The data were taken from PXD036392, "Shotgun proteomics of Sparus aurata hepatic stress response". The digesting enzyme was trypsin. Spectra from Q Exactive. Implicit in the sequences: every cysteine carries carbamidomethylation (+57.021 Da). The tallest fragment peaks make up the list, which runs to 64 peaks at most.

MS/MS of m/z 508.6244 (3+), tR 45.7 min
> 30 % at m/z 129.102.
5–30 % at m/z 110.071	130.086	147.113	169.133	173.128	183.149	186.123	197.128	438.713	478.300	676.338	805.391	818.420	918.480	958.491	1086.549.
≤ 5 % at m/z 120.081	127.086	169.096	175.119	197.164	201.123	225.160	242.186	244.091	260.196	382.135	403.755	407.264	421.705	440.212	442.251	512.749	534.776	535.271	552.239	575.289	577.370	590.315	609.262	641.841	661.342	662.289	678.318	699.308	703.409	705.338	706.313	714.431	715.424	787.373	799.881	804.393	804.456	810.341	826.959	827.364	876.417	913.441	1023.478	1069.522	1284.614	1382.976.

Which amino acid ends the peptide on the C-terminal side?
Lysine (K).

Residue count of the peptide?
It has 13 residues.

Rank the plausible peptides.
1. LKPVQDEHVAFIK (99%)

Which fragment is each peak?
110.071 -> imm. H, 120.081 -> imm. F, 129.102 -> y1-H2O, 130.086 -> y1-NH3, 147.113 -> y1, 225.160 -> b2-NH3, 242.186 -> b2, 260.196 -> y2, 407.264 -> y3, 478.300 -> y4, 534.776 -> y9-H2O++, 535.271 -> y9-NH3++, 577.370 -> y5, 641.841 -> y11++, 714.431 -> y6, 958.491 -> y8, 1069.522 -> y9-NH3, 1086.549 -> y9